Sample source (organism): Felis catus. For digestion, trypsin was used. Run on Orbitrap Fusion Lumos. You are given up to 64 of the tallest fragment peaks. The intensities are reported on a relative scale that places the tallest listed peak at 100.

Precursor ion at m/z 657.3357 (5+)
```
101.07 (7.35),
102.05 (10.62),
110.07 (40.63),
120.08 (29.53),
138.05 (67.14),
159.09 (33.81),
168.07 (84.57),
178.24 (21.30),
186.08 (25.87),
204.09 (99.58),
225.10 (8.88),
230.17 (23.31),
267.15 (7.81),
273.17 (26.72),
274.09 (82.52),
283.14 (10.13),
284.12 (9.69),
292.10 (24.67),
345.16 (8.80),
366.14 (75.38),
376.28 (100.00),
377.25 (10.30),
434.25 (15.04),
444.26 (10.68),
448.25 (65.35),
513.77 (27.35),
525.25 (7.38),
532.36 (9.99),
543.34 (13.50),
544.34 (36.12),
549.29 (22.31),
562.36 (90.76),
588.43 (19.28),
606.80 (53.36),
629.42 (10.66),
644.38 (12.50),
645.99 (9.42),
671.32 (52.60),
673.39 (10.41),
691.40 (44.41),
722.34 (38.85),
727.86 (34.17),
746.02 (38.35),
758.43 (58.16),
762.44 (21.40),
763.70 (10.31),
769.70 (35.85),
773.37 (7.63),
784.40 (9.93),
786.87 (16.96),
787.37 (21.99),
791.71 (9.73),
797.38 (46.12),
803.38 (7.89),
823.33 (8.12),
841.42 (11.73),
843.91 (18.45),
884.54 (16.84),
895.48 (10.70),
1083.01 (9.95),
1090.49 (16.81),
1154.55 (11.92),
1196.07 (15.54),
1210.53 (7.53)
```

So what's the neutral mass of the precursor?
In daltons, 3281.642, from (m/z − 1.00728) × 5.

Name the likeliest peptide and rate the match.
[+229.1629]-VDTVNHMADELINSGHSDAATIAEWK[+229.1629] (confidence 0.98)

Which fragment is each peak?
376.28 -> y1, 562.36 -> y2, 691.40 -> y3, 762.44 -> y4, 444.26 -> b2, 644.38 -> b4, 758.43 -> b5, 895.48 -> b6, 448.25 -> b6++, 513.77 -> b7++, 549.29 -> b8++, 606.80 -> b9++, 671.32 -> b10++, 727.86 -> b11++, 784.40 -> b12++, 841.42 -> b13++, 1083.01 -> b18++, 722.34 -> b18+++, 746.02 -> b19+++, 769.70 -> b20+++, 803.38 -> b21+++, 273.17 -> y2-NH3++, 673.39 -> y3-H2O, 1196.07 -> b21-NH3++, 225.10 -> internal HS, 102.05 -> immonium E, 110.07 -> immonium H, 159.09 -> immonium W, 230.17 -> whole tag

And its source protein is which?
Spectrin beta chain (SPTBN1, A0ABI7VQT8), residues 1757 to 1782.

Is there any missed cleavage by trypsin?
No missed sites.